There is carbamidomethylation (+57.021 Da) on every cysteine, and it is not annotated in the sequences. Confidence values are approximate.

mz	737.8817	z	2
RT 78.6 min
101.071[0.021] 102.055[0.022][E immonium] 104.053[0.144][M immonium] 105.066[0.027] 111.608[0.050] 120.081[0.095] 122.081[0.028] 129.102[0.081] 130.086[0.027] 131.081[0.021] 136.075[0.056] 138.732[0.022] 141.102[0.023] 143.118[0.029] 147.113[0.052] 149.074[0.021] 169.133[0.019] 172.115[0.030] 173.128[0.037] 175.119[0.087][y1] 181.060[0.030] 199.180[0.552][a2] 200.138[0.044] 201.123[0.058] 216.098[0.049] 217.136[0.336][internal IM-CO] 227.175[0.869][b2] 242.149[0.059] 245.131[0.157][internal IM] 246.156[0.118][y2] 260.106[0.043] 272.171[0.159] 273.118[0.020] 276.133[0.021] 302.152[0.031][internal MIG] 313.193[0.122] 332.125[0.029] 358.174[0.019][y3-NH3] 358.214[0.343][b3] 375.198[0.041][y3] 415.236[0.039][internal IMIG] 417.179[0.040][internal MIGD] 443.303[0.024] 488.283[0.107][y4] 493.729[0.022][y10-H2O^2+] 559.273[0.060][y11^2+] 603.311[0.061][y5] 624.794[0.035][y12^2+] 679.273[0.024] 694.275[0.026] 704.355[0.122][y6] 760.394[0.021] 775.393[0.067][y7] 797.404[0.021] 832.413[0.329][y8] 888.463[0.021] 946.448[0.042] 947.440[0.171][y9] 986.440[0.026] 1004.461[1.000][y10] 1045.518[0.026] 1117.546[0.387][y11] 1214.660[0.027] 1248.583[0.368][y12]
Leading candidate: LIMIGDGATDLEAR
Reliability: very high
Other possibilities: none
Elemental formula: C62H107N17O22S; Matched intensity: 78%; Backbone bonds with an ion: 12 of 13; Species: Marchantia polymorpha; Observed mass: 1473.749 Da

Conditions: Taxon: Marchantia polymorpha. The sample: run type: fraction series; material: thallus with rhizoids; pooled conditions: Tak-1, Tak-2, Mpfer-1, Mpmri-1; extract: strong cation exchange fractionation; fraction: SCX fraction 7. The protease here was trypsin. MS2 spectra: HCD, acquired on Q Exactive Plus.